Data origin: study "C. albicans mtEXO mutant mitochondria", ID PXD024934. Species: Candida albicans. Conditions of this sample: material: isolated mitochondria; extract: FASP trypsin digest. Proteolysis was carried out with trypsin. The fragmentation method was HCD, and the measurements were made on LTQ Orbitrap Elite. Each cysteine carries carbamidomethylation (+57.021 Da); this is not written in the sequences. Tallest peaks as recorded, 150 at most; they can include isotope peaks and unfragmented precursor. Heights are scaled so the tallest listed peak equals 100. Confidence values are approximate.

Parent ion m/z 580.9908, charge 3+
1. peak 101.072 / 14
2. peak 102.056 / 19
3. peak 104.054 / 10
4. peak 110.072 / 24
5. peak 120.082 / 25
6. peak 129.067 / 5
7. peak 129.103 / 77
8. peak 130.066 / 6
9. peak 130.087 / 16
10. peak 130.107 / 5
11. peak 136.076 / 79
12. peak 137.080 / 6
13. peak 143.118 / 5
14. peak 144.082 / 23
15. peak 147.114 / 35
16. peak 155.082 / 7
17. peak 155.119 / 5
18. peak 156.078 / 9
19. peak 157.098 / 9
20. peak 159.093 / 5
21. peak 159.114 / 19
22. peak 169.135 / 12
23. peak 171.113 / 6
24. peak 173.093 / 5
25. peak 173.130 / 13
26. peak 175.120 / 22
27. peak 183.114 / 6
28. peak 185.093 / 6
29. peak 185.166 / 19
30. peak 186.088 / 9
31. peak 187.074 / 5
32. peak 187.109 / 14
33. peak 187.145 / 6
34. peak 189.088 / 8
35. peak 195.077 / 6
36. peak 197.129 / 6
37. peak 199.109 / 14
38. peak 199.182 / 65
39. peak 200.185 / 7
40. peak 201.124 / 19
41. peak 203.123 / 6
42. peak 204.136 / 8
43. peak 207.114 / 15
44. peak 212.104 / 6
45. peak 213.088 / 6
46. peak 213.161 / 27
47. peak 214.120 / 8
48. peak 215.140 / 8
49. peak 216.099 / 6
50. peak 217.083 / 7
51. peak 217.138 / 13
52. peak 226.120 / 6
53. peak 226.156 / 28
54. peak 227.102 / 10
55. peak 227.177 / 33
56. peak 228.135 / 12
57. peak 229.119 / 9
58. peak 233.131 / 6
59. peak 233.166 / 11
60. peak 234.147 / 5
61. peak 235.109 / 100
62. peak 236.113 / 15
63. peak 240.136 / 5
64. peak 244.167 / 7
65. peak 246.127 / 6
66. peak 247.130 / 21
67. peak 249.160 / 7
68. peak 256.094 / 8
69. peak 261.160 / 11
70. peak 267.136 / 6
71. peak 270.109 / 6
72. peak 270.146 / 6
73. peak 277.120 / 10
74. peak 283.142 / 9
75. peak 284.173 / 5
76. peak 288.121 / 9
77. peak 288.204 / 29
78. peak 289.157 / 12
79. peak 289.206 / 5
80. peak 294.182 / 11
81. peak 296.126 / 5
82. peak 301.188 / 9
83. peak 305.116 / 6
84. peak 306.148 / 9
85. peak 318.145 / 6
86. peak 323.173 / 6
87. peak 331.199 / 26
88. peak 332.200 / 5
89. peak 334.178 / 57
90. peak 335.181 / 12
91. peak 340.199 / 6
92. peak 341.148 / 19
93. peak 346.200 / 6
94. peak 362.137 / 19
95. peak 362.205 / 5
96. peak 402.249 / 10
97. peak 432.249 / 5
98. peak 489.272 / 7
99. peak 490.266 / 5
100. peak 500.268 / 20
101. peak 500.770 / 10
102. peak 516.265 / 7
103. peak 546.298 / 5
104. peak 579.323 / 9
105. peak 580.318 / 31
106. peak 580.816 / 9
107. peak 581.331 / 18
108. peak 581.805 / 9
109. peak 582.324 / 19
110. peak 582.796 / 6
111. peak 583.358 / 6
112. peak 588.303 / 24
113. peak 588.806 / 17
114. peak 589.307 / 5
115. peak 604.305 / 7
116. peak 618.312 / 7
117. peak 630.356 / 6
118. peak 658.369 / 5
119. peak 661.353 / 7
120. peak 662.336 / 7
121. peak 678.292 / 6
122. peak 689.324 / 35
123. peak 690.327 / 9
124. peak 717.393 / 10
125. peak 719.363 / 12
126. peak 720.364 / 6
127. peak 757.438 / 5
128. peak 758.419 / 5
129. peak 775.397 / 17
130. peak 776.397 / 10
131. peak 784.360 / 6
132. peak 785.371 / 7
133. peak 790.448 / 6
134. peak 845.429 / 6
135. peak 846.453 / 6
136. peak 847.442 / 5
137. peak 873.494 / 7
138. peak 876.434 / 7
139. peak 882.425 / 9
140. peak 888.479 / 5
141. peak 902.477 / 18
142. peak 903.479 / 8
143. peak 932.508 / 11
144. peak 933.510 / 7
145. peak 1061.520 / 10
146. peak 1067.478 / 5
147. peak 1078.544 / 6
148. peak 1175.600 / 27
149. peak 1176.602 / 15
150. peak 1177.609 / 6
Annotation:
* 102.06 = E immonium
* 129.10 = y1-H2O
* 130.09 = y1-NH3
* 130.11 = y1-H2O M+1
* 136.08 = Y immonium
* 137.08 = Y immonium M+1
* 147.11 = y1
* 157.10 = y3-H2O²⁺
* 199.18 = a2
* 200.19 = a2 M+1
* 227.18 = b2
* 234.15 = y2
* 270.11 = int. TEG-H2O
* 288.12 = int. TEG
* 294.18 = int. PPV
* 331.20 = y3
* 332.20 = y3 M+1
* 340.20 = int. NPK
* 432.25 = y4
* 489.27 = y5
* 588.30 = y11²⁺
* 588.81 = y11²⁺ M+1
* 589.31 = y11²⁺ M+2
* 618.31 = y6
* 719.36 = y7
* 720.36 = y7 M+1
* 882.43 = y8
* 1061.52 = y10-NH3
* 1078.54 = y10
* 1175.60 = y11
* 1176.60 = y11 M+1
* 1177.61 = y11 M+2
Peptide call: ILNPKPPVYTEGTPSK, probability 98%
PTMs: none
Precursor mass error: +2.7 ppm
Intensity explained: 30%
Bond coverage: 11 of 15
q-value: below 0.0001
From protein: Cso99p (CSO99, A0A1D8PML8)
Residues: 138-153
Organism: Candida albicans
Order not fixed by the main ion series: N3-K5, P7-V8
Probably mixed in: GSELNCVGGLR, charge 2, m/z 581.29; its peaks: y1 175.12, y2 288.20, y4 402.25, y6 661.35, y7 775.40, y8 888.48